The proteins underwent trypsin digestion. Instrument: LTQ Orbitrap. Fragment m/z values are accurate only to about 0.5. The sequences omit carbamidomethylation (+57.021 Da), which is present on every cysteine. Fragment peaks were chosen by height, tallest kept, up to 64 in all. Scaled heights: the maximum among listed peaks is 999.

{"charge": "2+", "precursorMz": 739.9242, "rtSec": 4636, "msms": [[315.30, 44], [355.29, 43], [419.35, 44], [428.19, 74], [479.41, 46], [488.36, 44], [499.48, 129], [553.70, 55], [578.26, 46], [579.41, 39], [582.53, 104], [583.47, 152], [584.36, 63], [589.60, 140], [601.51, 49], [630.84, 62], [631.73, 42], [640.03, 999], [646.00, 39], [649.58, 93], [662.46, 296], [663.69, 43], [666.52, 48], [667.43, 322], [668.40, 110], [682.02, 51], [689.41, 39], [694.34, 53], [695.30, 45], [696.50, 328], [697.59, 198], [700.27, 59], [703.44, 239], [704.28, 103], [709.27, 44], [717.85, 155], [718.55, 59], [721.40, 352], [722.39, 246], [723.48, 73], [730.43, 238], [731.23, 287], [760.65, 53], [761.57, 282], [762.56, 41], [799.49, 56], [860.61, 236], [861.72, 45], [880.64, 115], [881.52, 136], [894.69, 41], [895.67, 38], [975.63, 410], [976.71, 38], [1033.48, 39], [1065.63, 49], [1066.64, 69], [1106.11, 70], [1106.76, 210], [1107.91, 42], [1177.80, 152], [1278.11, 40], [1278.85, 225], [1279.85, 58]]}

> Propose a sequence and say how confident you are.
1) TVTAMDVVYALK[Label:13C(6)]R[Label:13C(6)], 99%

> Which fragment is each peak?
315.30 is y2, 499.48 is y4, 662.46 is y5, 761.57 is y6, 860.61 is y7, 975.63 is y8, 488.36 is y8++, 1106.76 is y9, 1177.80 is y10, 589.60 is y10++, 1278.85 is y11, 640.03 is y11++, 689.41 is y12++, 718.55 is b7, 355.29 is b4-H2O, 700.27 is b7-H2O, 799.49 is b8-H2O, 1033.48 is b10-H2O, 731.23 is precursor-H2O++, 762.56 is y6 13C, 861.72 is y7 13C, 976.71 is y8 13C, 1107.91 is y9 13C, 1279.85 is y11 13C